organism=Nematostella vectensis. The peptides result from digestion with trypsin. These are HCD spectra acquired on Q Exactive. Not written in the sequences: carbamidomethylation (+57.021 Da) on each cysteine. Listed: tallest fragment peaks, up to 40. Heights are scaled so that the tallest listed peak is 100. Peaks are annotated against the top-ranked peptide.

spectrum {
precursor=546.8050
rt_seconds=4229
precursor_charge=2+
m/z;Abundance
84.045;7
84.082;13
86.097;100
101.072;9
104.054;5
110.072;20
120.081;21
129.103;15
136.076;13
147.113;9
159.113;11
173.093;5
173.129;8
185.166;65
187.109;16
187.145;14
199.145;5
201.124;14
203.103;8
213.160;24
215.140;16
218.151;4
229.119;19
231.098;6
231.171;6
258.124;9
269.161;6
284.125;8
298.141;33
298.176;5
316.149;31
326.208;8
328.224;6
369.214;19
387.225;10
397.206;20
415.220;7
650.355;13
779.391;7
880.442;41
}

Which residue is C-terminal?
K, that is, lysine.

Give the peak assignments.
* 147.113 = y1 +K
* 218.151 = y2 +A
* 650.355 = y6
* 779.391 = y7 +E
* 880.442 = y8 +T
* 213.160 = b2 +LV
* 129.103 = y1-H2O
* 201.124 = y2-NH3
* 185.166 = a2
* 203.103 = int(TE-CO)
* 229.119 = int(EV)
* 231.098 = int(TE)
* 84.045 = Imm-E-H2O
* 84.082 = Imm-K-NH3
* 86.097 = Imm-L/I
* 120.081 = Imm-F

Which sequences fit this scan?
LVTEGFEVAK
Assignment confidence: 0.99

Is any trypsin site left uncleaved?
No missed cleavages.

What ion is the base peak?
What appears at m/z 86.097 is Imm-L/I, namely the immonium ion of leucine or isoleucine.

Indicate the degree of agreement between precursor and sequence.
Calculated m/z 546.8004 implies an error of +8.4 ppm.